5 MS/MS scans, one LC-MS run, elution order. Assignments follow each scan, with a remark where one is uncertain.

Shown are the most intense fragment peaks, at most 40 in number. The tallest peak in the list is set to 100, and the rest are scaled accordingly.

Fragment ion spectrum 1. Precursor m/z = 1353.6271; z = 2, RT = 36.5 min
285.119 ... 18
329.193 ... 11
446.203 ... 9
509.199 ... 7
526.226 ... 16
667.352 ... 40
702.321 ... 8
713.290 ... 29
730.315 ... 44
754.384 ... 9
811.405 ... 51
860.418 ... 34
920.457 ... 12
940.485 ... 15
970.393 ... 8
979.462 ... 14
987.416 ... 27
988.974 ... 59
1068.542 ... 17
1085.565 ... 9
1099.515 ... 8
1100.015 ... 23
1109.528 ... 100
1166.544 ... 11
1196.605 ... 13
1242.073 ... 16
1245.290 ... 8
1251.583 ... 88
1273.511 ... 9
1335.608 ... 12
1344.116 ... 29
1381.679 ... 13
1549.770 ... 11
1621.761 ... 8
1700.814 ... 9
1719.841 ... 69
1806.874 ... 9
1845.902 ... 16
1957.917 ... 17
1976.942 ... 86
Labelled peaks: no ion series assigned
Peptide call: unassigned

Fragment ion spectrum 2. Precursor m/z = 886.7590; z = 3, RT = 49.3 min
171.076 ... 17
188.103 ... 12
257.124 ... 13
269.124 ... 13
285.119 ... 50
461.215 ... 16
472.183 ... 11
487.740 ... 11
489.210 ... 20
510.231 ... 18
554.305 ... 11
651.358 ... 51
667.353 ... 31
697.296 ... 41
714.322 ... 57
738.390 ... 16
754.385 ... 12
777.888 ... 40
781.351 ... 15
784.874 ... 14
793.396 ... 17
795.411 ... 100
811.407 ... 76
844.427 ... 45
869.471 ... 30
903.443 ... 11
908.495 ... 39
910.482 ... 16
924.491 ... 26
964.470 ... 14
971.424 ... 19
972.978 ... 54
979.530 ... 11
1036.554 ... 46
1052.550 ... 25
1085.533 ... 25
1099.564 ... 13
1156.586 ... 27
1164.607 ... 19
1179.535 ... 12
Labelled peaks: y9 at 795.41, b8 at 714.32, y22 2+ at 972.98, y7 at 651.36, internal P(ox)GN at 285.12, y12 at 1036.55, y19 2+ at 844.43, b8-NH3 at 697.30, y10 at 908.50, y25 2+ at 1085.53, b5 at 489.21, y13 at 1164.61, b11 at 971.42, internal P(ox)GNPGA at 510.23, internal P(ox)G at 171.08, y8 at 738.39, a5 at 461.22, y22-NH3 2+ at 964.47, internal QQ at 257.12, internal GNP at 269.12, b5-NH3 at 472.18, y6 at 554.31, y11 at 979.53
Peptide call: GFP(ox)GNPGAP(ox)GSP(ox)GPAGQQGAIGSPGPAGPR, 0.35

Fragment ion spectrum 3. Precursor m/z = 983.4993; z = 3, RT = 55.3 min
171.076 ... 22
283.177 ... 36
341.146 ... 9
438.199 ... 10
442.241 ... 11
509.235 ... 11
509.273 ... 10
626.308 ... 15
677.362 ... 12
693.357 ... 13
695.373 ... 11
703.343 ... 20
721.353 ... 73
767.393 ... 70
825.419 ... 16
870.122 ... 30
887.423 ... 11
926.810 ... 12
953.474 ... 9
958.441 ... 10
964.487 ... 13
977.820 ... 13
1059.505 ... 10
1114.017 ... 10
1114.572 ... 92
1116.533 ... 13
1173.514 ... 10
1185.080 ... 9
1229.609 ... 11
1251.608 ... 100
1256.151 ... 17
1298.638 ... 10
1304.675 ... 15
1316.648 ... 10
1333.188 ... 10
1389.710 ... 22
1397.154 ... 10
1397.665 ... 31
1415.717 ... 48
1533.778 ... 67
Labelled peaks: y13 at 1251.61, y24 2+ at 1114.57, b8 at 721.35, y16 2+ at 767.39, y16 at 1533.78, b16 at 1415.72, internal PGK at 283.18, y30 2+ at 1389.71, b2 at 171.08, b8-H2O at 703.34, y27 2+ at 1256.15, y9 at 825.42, y13 2+ at 626.31, y28 2+ at 1304.68, y31 3+ at 964.49, a8 at 693.36, p-NH3 3+ at 977.82, b13 at 1116.53, y30 3+ at 926.81, b14 at 1229.61, y4 at 442.24, b15-H2O at 1298.64, internal P(ox)GPAGI at 509.27, b5 at 438.20, b15 at 1316.65, y29 2+ at 1333.19, b12 at 1059.51, y10 at 953.47, b4 at 341.15
Peptide call: GP(ox)P(ox)GPP(ox)GIP(ox)GPAGISVPGKP(ox)GQQGPTGAP(ox)GPR, 0.35

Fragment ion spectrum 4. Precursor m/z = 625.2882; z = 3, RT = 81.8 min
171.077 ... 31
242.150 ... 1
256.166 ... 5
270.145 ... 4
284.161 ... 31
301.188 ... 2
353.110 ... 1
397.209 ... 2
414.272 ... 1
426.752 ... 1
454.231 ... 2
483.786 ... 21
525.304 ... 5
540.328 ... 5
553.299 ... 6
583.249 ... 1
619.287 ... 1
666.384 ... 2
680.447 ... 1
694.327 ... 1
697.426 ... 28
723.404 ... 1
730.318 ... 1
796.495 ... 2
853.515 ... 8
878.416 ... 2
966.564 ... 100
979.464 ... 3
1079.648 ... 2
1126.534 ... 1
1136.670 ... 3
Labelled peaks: y7 at 979.46, y6 at 878.42, y10 2+ at 694.33, y8 at 1126.53, p-H2O 3+ at 619.29, b6-H2O at 583.25, b7-H2O at 730.32
Peptide call: QDGSVNFFTTW(ox)QHYK, 0.35

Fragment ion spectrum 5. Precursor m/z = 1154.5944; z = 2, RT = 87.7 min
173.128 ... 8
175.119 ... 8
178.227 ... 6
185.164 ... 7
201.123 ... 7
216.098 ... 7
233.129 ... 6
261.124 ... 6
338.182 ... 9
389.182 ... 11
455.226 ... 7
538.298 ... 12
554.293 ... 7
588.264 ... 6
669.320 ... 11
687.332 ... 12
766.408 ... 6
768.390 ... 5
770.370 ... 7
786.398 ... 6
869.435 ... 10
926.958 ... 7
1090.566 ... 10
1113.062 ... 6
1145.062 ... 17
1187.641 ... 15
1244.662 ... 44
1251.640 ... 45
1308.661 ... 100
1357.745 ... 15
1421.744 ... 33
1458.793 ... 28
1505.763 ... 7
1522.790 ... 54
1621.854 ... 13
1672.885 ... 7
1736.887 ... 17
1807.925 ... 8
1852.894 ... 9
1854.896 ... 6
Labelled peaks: y11 at 1308.66, y13 at 1522.79, y10 at 1251.64, y11-CH4SO at 1244.66, y12 at 1421.74, y13-CH4SO at 1458.79, y15 at 1736.89, y12-CH4SO at 1357.75, y10-CH4SO at 1187.64, y14 at 1621.85, b7 at 687.33, y4 at 538.30, b7-H2O at 669.32, internal QLM(ox) at 389.18, b9-H2O at 869.44, y2 at 338.18, y16 at 1807.93, y1 at 175.12, internal VT-CO at 173.13, y15-CH4SO at 1672.89, internal NT at 216.10, y13-NH3 at 1505.76, b6-H2O at 554.29, internal VT at 201.12, b8 at 786.40, y6 at 766.41, b8-H2O at 768.39
Peptide call: VSVNTAN(deam)VTLGPQLM(ox)EVTVYR, 0.80; or VSVNTAN(deam)VTLGP(ox)QLMEVTVYR, 0.15

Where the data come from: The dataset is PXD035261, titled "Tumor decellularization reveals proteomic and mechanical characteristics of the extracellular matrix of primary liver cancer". The sample was prepared from Homo sapiens. The study characterizes the extracellular matrix of primary liver cancers (hepatocellular carcinoma and cholangiocarcinoma) by decellularizing tumor and adjacent liver tissue and profiling the matrix proteome, alongside mechanical testing. Tumor and adjacent non-tumor matrix scaffolds from patients were analyzed by label-free proteomics, some with repeat injections. Digest: trypsin. Fragment spectra were generated by HCD and measured on Orbitrap Fusion Lumos.